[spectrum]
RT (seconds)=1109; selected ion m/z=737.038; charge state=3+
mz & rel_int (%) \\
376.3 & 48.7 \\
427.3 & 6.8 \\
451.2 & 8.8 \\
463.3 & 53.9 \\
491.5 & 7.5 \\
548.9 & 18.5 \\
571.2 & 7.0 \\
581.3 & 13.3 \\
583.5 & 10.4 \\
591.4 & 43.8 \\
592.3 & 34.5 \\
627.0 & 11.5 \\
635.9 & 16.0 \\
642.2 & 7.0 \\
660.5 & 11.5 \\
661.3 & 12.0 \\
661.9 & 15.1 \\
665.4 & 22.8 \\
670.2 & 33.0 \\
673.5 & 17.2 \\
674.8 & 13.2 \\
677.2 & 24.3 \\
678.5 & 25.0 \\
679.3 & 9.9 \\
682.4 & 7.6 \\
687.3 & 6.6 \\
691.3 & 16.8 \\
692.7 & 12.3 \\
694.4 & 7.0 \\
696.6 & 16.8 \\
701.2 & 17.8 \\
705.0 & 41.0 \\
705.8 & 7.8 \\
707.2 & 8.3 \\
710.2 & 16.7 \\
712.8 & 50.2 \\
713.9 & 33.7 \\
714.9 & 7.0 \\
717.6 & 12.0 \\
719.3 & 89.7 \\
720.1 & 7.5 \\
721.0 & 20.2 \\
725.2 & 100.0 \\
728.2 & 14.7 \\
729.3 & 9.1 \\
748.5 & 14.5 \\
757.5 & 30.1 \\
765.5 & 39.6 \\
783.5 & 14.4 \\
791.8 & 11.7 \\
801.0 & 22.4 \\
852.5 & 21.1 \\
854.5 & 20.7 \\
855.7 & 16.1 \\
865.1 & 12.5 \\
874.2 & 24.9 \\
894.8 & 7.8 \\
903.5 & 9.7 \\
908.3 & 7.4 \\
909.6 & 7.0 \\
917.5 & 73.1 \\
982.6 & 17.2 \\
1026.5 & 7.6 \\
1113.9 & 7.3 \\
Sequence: (tmt)-YSTTTAQNSSSSSSQSK(tmt)
Estimated confidence: high
Mods: a TMT 6/10/11-plex tag on the N-terminus and a TMT 6/10/11-plex tag on K17
Elemental formula: C84[13C]8H151N23[15N]2O37
Calculated monoisotopic mass: 2208.0912 Da
Backbone bonds with an ion: 13 of 16
Protein match: DNA-dependent metalloprotease SPRTN (SPRTN, Q9H040)
Species: Homo sapiens
Stretches of unproven order: Y1-T3, N8-S9
What each peak is:
- 917.5: b16^2
- 463.3: y2
- 376.3: y1
- 591.4: y3
- 765.5: y5
- 757.5: b13-H2O^2
- 678.5: y4
- 874.2: b15^2
- 801.0: b14-H2O^2
- 852.5: y6
- 854.5: b6
- 982.6: b7
- 635.9: b10^2
- 783.5: b5
- 581.3: b3
- 865.1: b15-H2O^2
- 627.0: b10-H2O^2
- 583.5: b9-H2O^2
- 682.4: b4
- 1026.5: y8

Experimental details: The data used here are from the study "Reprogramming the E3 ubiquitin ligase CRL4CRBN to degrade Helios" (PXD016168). The sample was prepared from Homo sapiens. Recorded for this sample: run type: fraction series; strain: Jurkat; material: cells; health: T-cell acute lymphoblastic leukemia cell line; time: 4 hours; tmt channels: vehicle (DMSO) x3, ALV1 1 µM, ALV2 1 µM; fraction: 20. Digested with trypsin. Acquisition details: instrument Orbitrap Fusion Lumos, fragmentation CID. Fragment tolerance: 0.5 m/z.